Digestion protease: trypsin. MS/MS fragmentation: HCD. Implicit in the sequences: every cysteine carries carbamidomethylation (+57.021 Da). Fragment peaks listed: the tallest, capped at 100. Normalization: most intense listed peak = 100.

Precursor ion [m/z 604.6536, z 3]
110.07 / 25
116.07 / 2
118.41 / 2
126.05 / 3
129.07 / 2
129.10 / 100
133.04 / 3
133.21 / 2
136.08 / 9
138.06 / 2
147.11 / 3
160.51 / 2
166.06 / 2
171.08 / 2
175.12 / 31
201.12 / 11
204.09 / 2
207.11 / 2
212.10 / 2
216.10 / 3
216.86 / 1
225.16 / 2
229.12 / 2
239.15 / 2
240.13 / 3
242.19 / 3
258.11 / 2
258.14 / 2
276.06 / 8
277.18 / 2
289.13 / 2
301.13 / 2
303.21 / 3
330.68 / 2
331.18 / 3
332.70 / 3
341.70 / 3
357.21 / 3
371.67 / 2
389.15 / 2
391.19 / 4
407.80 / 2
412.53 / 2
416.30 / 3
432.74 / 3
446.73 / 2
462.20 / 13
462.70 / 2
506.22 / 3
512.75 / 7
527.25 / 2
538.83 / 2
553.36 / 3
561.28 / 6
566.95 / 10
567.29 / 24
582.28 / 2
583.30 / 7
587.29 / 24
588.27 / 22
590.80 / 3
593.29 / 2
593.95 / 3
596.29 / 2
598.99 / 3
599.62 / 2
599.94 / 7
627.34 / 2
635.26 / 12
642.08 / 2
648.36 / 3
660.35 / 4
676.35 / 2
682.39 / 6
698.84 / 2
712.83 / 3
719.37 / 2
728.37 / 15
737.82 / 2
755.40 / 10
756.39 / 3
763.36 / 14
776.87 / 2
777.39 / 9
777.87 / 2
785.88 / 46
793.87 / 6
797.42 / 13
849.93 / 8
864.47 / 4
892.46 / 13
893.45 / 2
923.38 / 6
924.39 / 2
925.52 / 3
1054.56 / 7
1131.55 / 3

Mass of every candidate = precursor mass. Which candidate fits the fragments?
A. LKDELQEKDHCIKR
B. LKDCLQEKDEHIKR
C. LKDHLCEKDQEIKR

The answer is B. Counting the matched b and y ions gives 9 for A, 17 for B and 9 for C.

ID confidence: 99%
Peak annotations: 110.07: imm H; 133.04: imm C(cam); 175.12: y1; 225.16: b2-NH3; 242.19: b2; 277.18: y4++; 303.21: y2; 332.70: y5-H2O++; 341.70: y5++; 357.21: b3; 389.15: int(DCL); 416.30: y3; 553.36: y4; 566.95: y13+++; 583.30: y9-NH3++; 648.36: y10++; 682.39: y5; 698.84: b11++; 719.37: y11-H2O++; 728.37: y11++; 785.88: y12++; 797.42: y6; 849.93: y13++; 925.52: y7; 1054.56: y8
Probably co-isolated: DLLREQHCKEDSER (3+), giving 229.12: b2; 391.19: y3; 506.22: y4; 627.34: b5; 635.26: y5; 763.36: y6; 892.46: b7